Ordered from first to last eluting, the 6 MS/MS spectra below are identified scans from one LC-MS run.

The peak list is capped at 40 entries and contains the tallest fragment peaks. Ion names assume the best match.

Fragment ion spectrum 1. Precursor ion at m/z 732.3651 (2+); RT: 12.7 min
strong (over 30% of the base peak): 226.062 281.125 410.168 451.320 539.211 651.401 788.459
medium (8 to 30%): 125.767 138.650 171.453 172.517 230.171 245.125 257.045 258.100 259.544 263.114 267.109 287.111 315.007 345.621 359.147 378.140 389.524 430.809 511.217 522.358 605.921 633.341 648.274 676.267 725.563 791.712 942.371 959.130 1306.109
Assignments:
b3: 410.168
b4: 539.211
b2: 281.125
y3: 651.401
y4: 788.459
y1: 451.320
b2-H2O: 263.114
int HE: 267.109
y2: 522.358
b7: 942.371
a4: 511.217
a5: 648.274
b5: 676.267
Rank 1: (+42.01)-THEEHHEAK(+304.21)
Match probability: 0.99
Formula: C56[13C]7H95N17[15N]2O21 | Precursor error: +2.1 ppm | Matched intensity: 59% | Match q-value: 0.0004 | Protein match: ATP-dependent 6-phosphofructokinase, muscle type (Pfkm, P47858) | Protein positions: 2-10 | Residues whose order the peaks leave open: T1-H2

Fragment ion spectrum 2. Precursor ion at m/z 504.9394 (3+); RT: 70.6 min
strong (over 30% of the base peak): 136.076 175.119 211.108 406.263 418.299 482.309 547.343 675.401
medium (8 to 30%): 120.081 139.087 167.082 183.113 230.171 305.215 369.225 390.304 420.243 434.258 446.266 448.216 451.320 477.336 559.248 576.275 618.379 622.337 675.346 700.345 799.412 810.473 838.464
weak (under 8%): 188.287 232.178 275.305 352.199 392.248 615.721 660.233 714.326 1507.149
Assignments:
immonium Y: 136.076
y1: 175.119
b4: 675.401
b2: 547.343
b1: 418.299
y4: 448.216
y5: 576.275
cleaved tag: 305.215
b5: 838.464
y5-NH3: 559.248
b3: 618.379
y6: 675.346
a1: 390.304
a5: 810.473
Rank 1: (+304.21)-IEAGYVQTGDR
Match probability: 0.99
Formula: C59[13C]7H106N16[15N]2O22 | Precursor error: +3.9 ppm | Matched intensity: 47% | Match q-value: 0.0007 | Protein match: HBS1-like protein (Hbs1l, Q6AXM7) | Protein positions: 504-514 | Residues whose order the peaks leave open: T8-D10

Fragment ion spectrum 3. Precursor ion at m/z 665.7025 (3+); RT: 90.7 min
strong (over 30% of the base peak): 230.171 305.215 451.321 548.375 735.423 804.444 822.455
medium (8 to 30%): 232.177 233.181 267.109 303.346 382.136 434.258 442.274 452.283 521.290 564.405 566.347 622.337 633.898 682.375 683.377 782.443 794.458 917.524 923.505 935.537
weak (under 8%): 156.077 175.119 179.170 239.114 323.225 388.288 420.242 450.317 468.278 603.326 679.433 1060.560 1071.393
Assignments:
y1: 451.321
b5: 822.455
cleaved tag: 305.215
b5-H2O: 804.444
b4: 735.423
b3: 622.337
b1: 434.258
y4: 794.458
b6: 935.537
int HED: 382.136
int HE: 267.109
b2: 521.290
y5: 923.505
b6-H2O: 917.524
y2: 566.347
int HE-CO: 239.114
y3: 679.433
y6: 1060.560
Rank 1: (+304.21)-ESTLSIHEDLDK(+304.21)
Match probability: 0.99
Formula: C74[13C]14H145N17[15N]4O30 | Precursor error: +2.0 ppm | Matched intensity: 62% | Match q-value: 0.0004 | Residues whose order the peaks leave open: none

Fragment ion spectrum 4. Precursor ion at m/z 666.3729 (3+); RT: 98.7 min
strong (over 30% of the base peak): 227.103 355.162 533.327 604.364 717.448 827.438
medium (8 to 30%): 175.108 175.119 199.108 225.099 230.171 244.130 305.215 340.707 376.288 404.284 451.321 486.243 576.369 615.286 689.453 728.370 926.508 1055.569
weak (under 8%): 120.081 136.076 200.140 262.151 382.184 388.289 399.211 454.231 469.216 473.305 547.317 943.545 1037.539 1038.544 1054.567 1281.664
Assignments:
b3: 604.364
b4: 717.448
b2: 533.327
int PEQ: 355.162
int PE: 227.103
y7: 827.438
y6: 728.370
y4: 486.243
b1: 404.284
int PE-CO: 199.108
y5: 615.286
cleaved tag: 305.215
y1: 175.119
y8: 926.508
a3: 576.369
a4: 689.453
int SH: 225.099
y9 13C: 1055.569
a1: 376.288
y9: 1054.567
y2: 262.151
b6: 943.545
y4-NH3: 469.216
y3-NH3: 382.184
y3: 399.211
y9-NH3 13C: 1038.544
int PEQV: 454.231
y9-NH3: 1037.539
Rank 1: (+304.21)-VEALPEQVVLESHSR
Match probability: 0.99
Formula: C81[13C]7H146N22[15N]2O28 | Precursor error: +2.7 ppm | Matched intensity: 86% | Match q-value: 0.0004 | Protein match: Nucleus accumbens-associated protein 1 (Nacc1, O35260) | Protein positions: 305-319 | Residues whose order the peaks leave open: P5-E6

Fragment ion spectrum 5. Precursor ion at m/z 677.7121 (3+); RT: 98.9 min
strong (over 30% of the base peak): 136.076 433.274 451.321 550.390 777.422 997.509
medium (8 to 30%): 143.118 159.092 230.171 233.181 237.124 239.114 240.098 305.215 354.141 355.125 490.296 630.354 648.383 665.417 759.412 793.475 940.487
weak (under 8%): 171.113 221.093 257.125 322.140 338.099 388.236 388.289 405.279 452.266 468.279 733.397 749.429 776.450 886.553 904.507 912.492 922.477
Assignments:
y1: 451.321
immonium Y: 136.076
b6: 997.509
b4: 777.422
y2: 550.390
b1: 433.274
b2: 490.296
y3: 665.417
b4-H2O: 759.412
a3: 648.383
cleaved tag: 305.215
int GI-CO: 143.118
y4: 793.475
b5: 940.487
immonium W: 159.092
y5-NH3: 904.507
y4-NH3: 776.450
y5-H2O++: 452.266
a1: 405.279
a5: 912.492
int GI: 171.113
b5-H2O: 922.477
int TYG: 322.140
int YG: 221.093
int QQ: 257.125
a4: 749.429
y4-H2O++: 388.236
Rank 1: (+304.21)-QGWTYGIQQDVK(+304.21)
Match probability: 0.99
Formula: C80[13C]14H145N19[15N]4O26 | Precursor error: +3.1 ppm | Matched intensity: 81% | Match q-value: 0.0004 | Protein match: Ryanodine receptor 2 (Ryr2, B0LPN4) | Protein positions: 1007-1018 | Residues whose order the peaks leave open: W3-T4, I7-Q8

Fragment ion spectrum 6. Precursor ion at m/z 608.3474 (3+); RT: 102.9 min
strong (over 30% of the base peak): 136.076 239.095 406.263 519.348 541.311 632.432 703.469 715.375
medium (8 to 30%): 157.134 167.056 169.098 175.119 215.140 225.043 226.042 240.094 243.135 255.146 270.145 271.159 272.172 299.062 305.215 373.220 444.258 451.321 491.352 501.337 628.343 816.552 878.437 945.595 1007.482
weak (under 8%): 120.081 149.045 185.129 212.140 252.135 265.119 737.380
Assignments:
b4: 703.469
b3: 632.432
immonium Y: 136.076
b2: 519.348
y5: 541.311
y7: 715.375
b1: 406.263
y8: 878.437
y2-NH3: 255.146
y6: 628.343
b5: 816.552
y2: 272.172
y1: 175.119
y9: 1007.482
int PA: 169.098
y4: 444.258
int LE: 243.135
int LA-CO: 157.134
y5++: 271.159
b6: 945.595
cleaved tag: 305.215
a2: 491.352
b2-H2O: 501.337
y3: 373.220
int LE-CO: 215.140
int PAT: 270.145
int LA: 185.129
int PAT-H2O: 252.135
Rank 1: (+304.21)-TILALEYSSPATPR
Match probability: 0.99
Formula: C76[13C]7H136N18[15N]2O25 | Precursor error: +2.3 ppm | Matched intensity: 82% | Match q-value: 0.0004 | Residues whose order the peaks leave open: none

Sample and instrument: Source species: Rattus norvegicus. The sample: material: whole brain. The sample was digested using trypsin. These are HCD spectra acquired on Orbitrap Fusion.